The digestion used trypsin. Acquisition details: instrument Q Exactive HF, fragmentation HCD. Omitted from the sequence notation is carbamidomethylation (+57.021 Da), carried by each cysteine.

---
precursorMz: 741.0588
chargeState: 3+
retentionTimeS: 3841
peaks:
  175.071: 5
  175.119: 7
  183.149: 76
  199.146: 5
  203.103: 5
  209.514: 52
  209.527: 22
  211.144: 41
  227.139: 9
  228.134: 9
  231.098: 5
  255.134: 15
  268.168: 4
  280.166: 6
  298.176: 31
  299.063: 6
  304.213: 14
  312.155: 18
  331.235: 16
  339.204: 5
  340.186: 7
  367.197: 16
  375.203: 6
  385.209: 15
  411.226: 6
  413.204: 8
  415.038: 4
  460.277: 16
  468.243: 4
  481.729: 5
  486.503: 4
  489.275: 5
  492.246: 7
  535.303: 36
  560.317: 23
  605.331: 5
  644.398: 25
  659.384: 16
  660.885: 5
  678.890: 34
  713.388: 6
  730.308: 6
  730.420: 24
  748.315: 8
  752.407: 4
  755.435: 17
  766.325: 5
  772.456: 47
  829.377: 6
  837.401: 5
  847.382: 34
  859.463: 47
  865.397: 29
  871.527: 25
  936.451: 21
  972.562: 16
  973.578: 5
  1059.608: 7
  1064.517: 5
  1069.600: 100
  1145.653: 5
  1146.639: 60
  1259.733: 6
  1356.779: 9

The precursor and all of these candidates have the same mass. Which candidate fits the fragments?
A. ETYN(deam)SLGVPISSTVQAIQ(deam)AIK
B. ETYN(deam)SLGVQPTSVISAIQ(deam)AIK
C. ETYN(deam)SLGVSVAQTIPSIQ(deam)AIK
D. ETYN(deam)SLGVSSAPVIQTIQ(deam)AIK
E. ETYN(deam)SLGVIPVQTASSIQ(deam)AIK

A, i.e. ETYN(deam)SLGVPISSTVQAIQ(deam)AIK. Matched b and y ions stand at 14 for A, 8 for B, 7 for C, 7 for D and 8 for E.

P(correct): 95%
Fragment matches:
y3	331.235
y4	460.277
y6	644.398
y7	772.456
y8	871.527
y9	972.562
y10	1059.608
y11	1146.639
y12	1259.733
y13	1356.779
y13++	678.890
b2	231.098
b7	766.325
b8	865.397
y7-NH3	755.435
b7-H2O	748.315
b8-H2O	847.382
a2	203.103
a8	837.401
int(PIS-H2O)	280.166
int(PIS)	298.176
int(PISS)	385.209